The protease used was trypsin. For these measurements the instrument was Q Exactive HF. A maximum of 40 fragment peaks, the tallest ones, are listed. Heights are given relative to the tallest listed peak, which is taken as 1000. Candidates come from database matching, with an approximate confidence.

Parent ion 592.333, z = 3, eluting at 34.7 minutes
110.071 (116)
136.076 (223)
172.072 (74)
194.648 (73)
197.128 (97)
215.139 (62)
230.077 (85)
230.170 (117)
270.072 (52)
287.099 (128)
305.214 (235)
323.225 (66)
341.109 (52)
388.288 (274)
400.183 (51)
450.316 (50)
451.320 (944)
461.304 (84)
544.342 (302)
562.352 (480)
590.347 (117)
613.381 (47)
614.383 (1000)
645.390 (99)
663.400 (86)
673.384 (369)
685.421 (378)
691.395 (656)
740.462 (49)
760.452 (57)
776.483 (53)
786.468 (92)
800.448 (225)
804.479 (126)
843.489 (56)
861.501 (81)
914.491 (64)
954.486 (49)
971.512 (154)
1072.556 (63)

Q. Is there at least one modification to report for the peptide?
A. Yes, the peptide carries a TMTpro tag on K2 and a TMTpro tag on K10.

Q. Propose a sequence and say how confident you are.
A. EK(tmtpro)ELGNDAYK(tmtpro) (prob. 0.99)

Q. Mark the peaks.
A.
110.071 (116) ?
136.076 (223) Y immonium
172.072 (74) int GN
194.648 (73) ?
197.128 (97) ?
215.139 (62) ?
230.077 (85) int ND
230.170 (117) ?
270.072 (52) ?
287.099 (128) int GND
305.214 (235) whole tag
323.225 (66) ?
341.109 (52) ?
388.288 (274) ?
400.183 (51) int LGND
450.316 (50) ?
451.320 (944) y1
461.304 (84) ?
544.342 (302) b2-H2O
562.352 (480) b2
590.347 (117) ?
613.381 (47) ?
614.383 (1000) y2
645.390 (99) ?
663.400 (86) a3
673.384 (369) b3-H2O
685.421 (378) y3
691.395 (656) b3
740.462 (49) ?
760.452 (57) ?
776.483 (53) a4
786.468 (92) b4-H2O
800.448 (225) y4
804.479 (126) b4
843.489 (56) b5-H2O
861.501 (81) b5
914.491 (64) y5
954.486 (49) y6-NH3
971.512 (154) y6
1072.556 (63) b7-H2O

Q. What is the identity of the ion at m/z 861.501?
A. Peak at m/z 861.501, assigned b5: the first 5 residues (EKELG), charge 1+.

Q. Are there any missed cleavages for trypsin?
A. 1 found, after K2.

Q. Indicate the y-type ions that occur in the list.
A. y1, y2, y3, y4, y5 and y6.

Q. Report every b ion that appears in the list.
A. b2, b3, b4 and b5.